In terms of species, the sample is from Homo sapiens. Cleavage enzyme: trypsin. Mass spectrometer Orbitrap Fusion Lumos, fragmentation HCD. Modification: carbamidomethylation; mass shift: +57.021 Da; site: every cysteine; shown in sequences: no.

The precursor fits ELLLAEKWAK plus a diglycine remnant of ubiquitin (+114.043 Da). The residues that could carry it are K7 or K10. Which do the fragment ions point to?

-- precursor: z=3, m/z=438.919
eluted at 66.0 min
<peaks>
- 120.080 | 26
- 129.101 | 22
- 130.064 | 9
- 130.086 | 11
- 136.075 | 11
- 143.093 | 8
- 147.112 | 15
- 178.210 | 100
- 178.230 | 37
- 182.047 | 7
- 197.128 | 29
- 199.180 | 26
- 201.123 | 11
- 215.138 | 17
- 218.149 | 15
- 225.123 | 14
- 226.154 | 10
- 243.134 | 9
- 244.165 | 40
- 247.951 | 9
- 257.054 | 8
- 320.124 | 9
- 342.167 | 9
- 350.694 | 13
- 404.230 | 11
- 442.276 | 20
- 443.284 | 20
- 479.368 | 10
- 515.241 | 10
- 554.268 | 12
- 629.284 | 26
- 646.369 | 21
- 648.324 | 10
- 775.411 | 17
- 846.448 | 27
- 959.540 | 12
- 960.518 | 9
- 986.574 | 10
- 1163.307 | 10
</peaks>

Supporting ion data: y1 at 147.112, y2 at 218.149 and y3 at 404.230. Fit: K7, not K10. Site: K7. Peptide: ELLLAEK[GG]WAK.

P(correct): 99%
Peak annotations:
129.10,y1-H2O
130.09,y1-NH3
147.11,y1
201.12,y2-NH3
215.14,a2
218.15,y2
225.12,b2-H2O
243.13,b2
404.23,y3
646.37,y4
775.41,y5
846.45,y6
959.54,y7